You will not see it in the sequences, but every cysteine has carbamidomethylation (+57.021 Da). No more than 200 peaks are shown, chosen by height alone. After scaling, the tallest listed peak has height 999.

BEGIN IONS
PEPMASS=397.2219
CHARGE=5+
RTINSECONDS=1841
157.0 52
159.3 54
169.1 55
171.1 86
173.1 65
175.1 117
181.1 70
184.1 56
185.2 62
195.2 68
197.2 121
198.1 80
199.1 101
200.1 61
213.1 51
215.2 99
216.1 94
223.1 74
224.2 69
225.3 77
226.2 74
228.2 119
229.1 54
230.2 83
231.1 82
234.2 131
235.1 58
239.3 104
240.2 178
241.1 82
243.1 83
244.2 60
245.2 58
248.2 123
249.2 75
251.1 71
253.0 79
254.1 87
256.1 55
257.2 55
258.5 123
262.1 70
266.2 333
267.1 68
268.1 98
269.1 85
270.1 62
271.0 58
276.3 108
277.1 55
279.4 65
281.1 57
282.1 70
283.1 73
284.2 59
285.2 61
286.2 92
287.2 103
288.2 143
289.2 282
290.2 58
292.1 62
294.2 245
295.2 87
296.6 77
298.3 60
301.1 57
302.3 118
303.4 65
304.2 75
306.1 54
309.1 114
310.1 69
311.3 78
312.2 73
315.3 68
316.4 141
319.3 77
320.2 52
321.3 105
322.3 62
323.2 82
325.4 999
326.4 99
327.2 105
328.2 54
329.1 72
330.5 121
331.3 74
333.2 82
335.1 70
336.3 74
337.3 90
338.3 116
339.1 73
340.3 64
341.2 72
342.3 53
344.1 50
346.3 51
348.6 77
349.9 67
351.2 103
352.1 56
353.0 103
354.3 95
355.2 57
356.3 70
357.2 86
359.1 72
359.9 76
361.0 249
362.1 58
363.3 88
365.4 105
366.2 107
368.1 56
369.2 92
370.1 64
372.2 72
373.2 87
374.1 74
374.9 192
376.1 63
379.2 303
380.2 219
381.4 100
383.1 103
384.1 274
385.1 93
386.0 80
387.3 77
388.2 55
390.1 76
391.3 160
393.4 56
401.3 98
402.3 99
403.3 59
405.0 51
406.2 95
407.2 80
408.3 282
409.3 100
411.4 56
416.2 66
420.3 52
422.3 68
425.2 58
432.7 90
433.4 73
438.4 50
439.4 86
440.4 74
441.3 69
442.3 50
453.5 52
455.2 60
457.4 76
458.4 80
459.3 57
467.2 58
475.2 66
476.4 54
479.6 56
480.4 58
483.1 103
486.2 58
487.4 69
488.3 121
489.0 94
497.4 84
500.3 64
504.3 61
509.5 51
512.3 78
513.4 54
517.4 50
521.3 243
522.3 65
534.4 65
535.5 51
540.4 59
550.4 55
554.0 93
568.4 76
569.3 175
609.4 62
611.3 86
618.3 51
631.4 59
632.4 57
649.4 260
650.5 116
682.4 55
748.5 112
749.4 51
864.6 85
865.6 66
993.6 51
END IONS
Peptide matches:
1. HKPGGGDVKIESQKLNFK: 99%
Theoretical neutral mass: 1981.0745 Da; Mass error: -0.7 ppm; Matched intensity: 20%; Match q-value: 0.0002; From protein: Microtubule-associated protein 4 (Map4, P27546); Protein's organism: Mus musculus; Observed mass: 1981.073 Da
Annotated peaks: b7^2+ or y5^2+ = 325.4; b2 = 266.2; y3 = 408.3; y5 = 649.4; y2 = 294.2; y4 = 521.3; b8^2+ = 374.9; b2-18 = 248.2; y5 iso1 = 650.5; b8 = 748.5; b5^2+ = 239.3; y3 iso1 = 409.3; y9^2+ = 554.0; b3 = 363.3; y7 = 864.6; y4 iso1 = 522.3; b6 = 534.4; b4 = 420.3; b8 iso1 = 749.4; y8 = 993.6

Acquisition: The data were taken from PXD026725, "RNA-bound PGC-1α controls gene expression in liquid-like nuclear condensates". Material from Mus musculus was analysed. The study asks how the C-terminal domain of the transcriptional coactivator PGC-1α binds RNA and assembles protein complexes in muscle cells. Recombinant His-tagged PGC-1α CTD was used to pull down interacting proteins from C2C12 myotube nuclear extracts, with or without RNase treatment, against no-bait controls; TMT proteomics was also performed. Proteolysis was carried out with trypsin. The fragment scans are low resolution (about ±0.5 m/z).